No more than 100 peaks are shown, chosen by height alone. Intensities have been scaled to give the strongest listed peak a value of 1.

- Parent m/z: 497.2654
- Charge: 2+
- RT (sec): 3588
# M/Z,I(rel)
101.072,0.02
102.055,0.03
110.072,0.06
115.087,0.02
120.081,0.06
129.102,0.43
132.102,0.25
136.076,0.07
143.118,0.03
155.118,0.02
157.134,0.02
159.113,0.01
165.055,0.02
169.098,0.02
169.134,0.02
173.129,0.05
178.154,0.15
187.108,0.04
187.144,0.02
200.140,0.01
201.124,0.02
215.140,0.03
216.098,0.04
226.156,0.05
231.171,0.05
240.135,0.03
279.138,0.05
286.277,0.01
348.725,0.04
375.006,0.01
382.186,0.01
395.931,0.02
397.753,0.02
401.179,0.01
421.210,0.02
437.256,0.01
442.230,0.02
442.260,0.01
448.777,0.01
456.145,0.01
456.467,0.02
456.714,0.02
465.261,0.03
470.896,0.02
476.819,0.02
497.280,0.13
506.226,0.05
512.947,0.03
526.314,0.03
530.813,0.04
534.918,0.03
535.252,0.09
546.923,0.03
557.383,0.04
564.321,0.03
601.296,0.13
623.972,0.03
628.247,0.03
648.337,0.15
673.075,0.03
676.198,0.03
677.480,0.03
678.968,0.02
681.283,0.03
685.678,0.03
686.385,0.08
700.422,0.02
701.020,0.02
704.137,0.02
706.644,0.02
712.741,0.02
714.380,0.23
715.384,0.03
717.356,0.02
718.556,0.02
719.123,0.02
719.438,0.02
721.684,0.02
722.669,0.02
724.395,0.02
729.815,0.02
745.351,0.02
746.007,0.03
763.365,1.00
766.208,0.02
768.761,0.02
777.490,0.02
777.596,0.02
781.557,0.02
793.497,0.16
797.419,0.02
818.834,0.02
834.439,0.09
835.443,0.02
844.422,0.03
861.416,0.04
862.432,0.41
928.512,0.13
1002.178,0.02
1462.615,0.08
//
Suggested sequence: KEYGGLDVL (99%)
Share of listed intensity explained: 40%; Protein: Carbonyl reductase [NADPH] 1 (CBR1, P16152); Precursor neutral mass: 992.516 Da
Peak annotations: 132.102 y(1) +L, 231.171 y(2) +V, 421.210 b(3) +KEY, 535.252 b(5) +GG, 648.337 b(6) +L, 763.365 b(7) +D, 382.186 b(7)^2, 862.432 b(8) +V, 240.135 b(2)-18, 745.351 b(7)-18, 844.422 b(8)-18, 834.439 a(8), 102.055 immonium E, 136.076 immonium Y, 835.443 a(8)+i

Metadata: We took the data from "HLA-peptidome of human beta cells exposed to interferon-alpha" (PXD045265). Material from Homo sapiens was analysed. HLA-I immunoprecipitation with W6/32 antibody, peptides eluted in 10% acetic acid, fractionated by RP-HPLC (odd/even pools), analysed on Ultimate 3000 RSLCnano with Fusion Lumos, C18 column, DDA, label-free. Experimental condition: strain: ECN90 beta-cell line; material: pancreatic beta cells; treatment: interferon-alpha; fraction: even HPLC fractions pool. The peptides were analyzed without enzymatic digestion.